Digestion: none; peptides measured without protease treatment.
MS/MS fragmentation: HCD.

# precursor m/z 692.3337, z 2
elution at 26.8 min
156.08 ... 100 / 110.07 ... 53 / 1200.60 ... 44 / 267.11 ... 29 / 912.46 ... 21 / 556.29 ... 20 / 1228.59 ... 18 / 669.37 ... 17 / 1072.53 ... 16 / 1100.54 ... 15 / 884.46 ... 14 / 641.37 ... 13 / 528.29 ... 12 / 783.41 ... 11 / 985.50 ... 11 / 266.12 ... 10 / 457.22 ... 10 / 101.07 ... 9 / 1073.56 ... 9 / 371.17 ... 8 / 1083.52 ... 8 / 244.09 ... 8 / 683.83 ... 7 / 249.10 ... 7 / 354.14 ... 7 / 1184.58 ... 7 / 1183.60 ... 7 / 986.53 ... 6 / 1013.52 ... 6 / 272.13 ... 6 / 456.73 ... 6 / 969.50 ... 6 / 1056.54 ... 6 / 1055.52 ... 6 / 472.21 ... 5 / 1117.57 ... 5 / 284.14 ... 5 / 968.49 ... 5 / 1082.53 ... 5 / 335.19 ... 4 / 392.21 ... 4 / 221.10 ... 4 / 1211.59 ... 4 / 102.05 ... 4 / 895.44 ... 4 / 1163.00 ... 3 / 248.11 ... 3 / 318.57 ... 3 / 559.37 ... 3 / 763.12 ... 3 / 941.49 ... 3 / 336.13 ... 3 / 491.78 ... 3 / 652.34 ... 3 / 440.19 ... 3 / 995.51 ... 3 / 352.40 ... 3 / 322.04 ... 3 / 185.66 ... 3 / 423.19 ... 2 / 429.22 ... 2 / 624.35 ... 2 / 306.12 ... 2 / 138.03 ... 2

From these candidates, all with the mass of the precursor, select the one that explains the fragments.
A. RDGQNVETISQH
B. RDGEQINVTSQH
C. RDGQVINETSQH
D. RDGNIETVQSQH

C. Matching b and y ions: 8 for A, 10 for B, 16 for C and 8 for D.

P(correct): 99%
Fragment ions: 101.07 (immonium Q), 102.05 (immonium E), 110.07 (immonium H), 156.08 (y1), 244.09 (internal NE), 266.12 (y2-H2O), 267.11 (y2-NH3), 272.13 (b2), 284.14 (y2), 335.19 (b6(2+)), 354.14 (y3-NH3), 371.17 (y3), 392.21 (b7(2+)), 429.22 (a4), 440.19 (b4-NH3), 456.73 (b8(2+)), 457.22 (b4), 472.21 (y4), 528.29 (a5), 556.29 (b5), 641.37 (a6), 652.34 (b6-NH3), 669.37 (b6), 683.83 (parent-NH3(2+)), 783.41 (b7), 884.46 (a8), 895.44 (b8-NH3), 912.46 (b8), 1055.52 (y9), 1072.53 (a10), 1082.53 (b10-H2O), 1083.52 (b10-NH3), 1100.54 (b10), 1200.60 (a11), 1211.59 (b11-NH3), 1228.59 (b11)